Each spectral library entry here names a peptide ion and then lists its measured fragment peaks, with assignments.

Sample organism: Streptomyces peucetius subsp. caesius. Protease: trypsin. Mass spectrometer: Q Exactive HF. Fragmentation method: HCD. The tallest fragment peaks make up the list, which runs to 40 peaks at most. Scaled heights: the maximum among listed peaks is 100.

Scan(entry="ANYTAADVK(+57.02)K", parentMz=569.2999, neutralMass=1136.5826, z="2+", ions={84.081: (35.25, "immonium K-NH3"), 110.072: 11.78, 129.103: (66.99, "y1-H2O"), 130.086: (20.51, "y1-NH3"), 136.076: (92.29, "immonium Y"), 141.066: 27.25, 141.102: 11.41, 147.112: (21.56, "y1"), 158.092: (17.60, "a2"), 169.061: (32.25, "b2-NH3"), 169.098: 11.38, 175.119: 23.67, 186.087: (100.00, "b2"), 186.124: 34.67, 224.356: 31.64, 224.381: 16.08, 237.124: (13.92, "internal YT-CO"), 258.108: (9.61, "internal AAD"), 265.118: (18.98, "internal YT"), 268.166: 21.57, 301.494: 10.17, 301.526: 16.00, 304.129: 14.67, 332.125: (10.58, "b3-NH3"), 332.228: (48.93, "y2"), 349.151: (15.59, "b3"), 359.155: (14.98, "internal TAAD"), 415.160: 12.24, 431.298: (33.59, "y3"), 468.251: (9.88, "y8-NH3++"), 495.209: 10.28, 546.321: (17.75, "y4"), 608.414: 10.62, 617.358: (46.73, "y5"), 688.403: (78.08, "y6"), 789.456: (61.87, "y7"), 790.450: 14.64, 869.426: 10.22, 952.498: (19.09, "y8"), 1057.869: 9.47})
ID confidence: 0.90